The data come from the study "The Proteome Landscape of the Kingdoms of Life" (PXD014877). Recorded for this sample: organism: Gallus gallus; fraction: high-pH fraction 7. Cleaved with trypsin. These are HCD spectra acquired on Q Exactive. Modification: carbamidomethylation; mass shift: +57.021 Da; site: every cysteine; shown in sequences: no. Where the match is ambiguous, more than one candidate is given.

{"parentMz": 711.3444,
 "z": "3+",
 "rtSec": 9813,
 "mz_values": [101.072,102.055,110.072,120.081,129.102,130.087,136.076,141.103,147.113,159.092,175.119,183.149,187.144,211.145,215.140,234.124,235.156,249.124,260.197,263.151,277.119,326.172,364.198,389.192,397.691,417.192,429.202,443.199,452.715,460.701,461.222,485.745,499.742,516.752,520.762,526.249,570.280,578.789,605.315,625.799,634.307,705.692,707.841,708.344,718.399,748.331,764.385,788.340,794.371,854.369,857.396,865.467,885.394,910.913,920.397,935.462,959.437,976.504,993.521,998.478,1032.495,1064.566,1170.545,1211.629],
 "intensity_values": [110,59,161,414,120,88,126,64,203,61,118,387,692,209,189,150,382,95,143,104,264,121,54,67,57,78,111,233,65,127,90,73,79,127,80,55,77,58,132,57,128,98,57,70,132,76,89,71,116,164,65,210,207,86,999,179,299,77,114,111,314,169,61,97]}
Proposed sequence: TLPIDVYCHIPIMCEDR
Confidence in the match: likely
Alternative assignments: none found
Measured neutral mass: 2131.011 Da
Fragment assignments: imm E at 102.055; imm H at 110.072; imm Y at 136.076; y1 at 175.119; a2 at 187.144; b2 at 215.140; internal PID at 326.172; y7^2 at 460.701; internal PIDVYC at 748.331; y12-17^2 at 788.340; y13^2 at 854.369; y14^2 at 910.913; y7 at 920.397; y15^2 at 959.437; y9 at 1170.545